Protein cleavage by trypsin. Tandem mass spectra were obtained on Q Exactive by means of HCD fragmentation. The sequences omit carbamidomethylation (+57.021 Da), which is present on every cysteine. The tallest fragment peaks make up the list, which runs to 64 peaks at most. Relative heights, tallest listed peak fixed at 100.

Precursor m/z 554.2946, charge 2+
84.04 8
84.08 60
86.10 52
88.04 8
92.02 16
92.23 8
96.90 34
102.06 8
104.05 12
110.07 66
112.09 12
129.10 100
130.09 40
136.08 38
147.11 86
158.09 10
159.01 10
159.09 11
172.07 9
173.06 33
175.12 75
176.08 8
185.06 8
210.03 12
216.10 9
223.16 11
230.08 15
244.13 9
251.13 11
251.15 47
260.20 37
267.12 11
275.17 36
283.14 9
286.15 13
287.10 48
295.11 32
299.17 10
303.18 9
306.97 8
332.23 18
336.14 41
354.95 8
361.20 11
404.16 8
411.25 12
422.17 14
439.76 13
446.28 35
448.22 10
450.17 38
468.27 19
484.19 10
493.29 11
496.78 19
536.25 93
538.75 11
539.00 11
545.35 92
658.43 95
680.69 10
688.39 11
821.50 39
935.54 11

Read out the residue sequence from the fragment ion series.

The precursor appears at m/z 554.2946 with charge 2+; its neutral mass is 1106.575 Da.

Beginning at water plus a proton (19.018), read the y ions from the C-terminus:
y1 147.11: +128.09 = K
y3 332.23: +185.12 = tentatively G + K, order unknown
y4 446.28: +114.05 = N
y5 545.35: +99.07 = V
y6 658.43: +113.08 = L/I
y7 821.50: +163.07 = Y
y 935.54: +114.04 = a mass that would fit N, or G + G
From: last y ion; to: whole peptide (MH+); difference: 172.04 = tentatively D + G, order unknown

The b-ion series, read from the N-terminus, with a start of 1.007 (one proton):
b2 173.06: +172.05 = tentatively D + G, order unknown
b3 230.08: +57.02 = G
b4 287.10: +57.02 = G
b5 450.17: +163.07 = Y

Sequence with mass gaps: {172.05}GGYLVN{185.12}K. Mass does not tell L from I, so L stands for either.

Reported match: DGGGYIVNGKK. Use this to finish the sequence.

Gap 172.05 -> DG (172.048)
Gap 185.12 -> GK (185.116)
Total: 1106.572 Da calculated, 1106.575 Da from the precursor.

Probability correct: 0.99
What each peak is:
m/z 84.08: imm. K-NH3
m/z 86.10: imm. L/I
m/z 88.04: a1
m/z 129.10: y1-H2O
m/z 130.09: y1-NH3
m/z 136.08: imm. Y
m/z 147.11: y1
m/z 172.07: int(NG)
m/z 173.06: b2
m/z 230.08: b3
m/z 287.10: b4
m/z 332.23: y3
m/z 411.25: y7²⁺
m/z 422.17: a5
m/z 439.76: y8²⁺
m/z 446.28: y4
m/z 450.17: b5
m/z 468.27: y9²⁺
m/z 496.78: y10²⁺
m/z 545.35: y5
m/z 658.43: y6
m/z 821.50: y7
m/z 935.54: y9